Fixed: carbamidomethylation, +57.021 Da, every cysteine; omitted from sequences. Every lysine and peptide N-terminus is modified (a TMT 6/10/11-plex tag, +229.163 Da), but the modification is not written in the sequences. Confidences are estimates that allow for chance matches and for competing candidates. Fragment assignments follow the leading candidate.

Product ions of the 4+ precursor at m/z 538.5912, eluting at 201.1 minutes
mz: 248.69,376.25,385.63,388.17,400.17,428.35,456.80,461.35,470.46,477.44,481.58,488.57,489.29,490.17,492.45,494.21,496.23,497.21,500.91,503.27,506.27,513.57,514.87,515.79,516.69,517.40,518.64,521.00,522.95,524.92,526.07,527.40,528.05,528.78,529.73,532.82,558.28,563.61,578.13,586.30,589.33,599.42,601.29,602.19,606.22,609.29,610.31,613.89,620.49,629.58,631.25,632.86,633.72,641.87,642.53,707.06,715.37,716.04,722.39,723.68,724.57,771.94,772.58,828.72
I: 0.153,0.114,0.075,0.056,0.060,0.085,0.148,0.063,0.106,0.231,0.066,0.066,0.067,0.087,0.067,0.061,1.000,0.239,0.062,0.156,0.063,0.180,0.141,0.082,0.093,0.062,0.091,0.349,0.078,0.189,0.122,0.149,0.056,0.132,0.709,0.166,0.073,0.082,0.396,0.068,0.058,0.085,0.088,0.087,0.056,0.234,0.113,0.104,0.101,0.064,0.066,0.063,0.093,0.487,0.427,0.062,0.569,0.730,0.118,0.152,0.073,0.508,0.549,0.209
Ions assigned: 496.23 -> y4, 248.69 -> y4^2, 609.29 -> y5, 722.39 -> y6, 620.49 -> y10^2, 456.80 -> b4^2, 513.57 -> b5^2, 578.13 -> b6^2, 641.87 -> b7^2, 715.37 -> b8^2, 771.94 -> b9^2, 828.72 -> b10^2, 497.21 -> y4 isotope, 610.31 -> y5 isotope
Sequences that fit: {"KVLLLEQFLLPHSR": "98%"}
Mods: only the fixed ones
Mass error: +0.5 ppm
Protein's organism: Rattus norvegicus
Measured neutral mass: 2150.336 Da
Residues whose order the peaks leave open: K1-L4, P11-R14

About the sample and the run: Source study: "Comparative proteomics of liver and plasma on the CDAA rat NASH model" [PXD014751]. The sample comes from Rattus norvegicus. Recorded for this sample: strain: Han Wistar (RjHan:WI); time: 12 weeks on diet; diet: CDAA and CSAA animals mixed in one TMT plex. Proteolysis was carried out with trypsin. Acquisition: CID on Orbitrap Fusion Lumos. Low-resolution MS/MS; allow 0.5 m/z on fragment masses.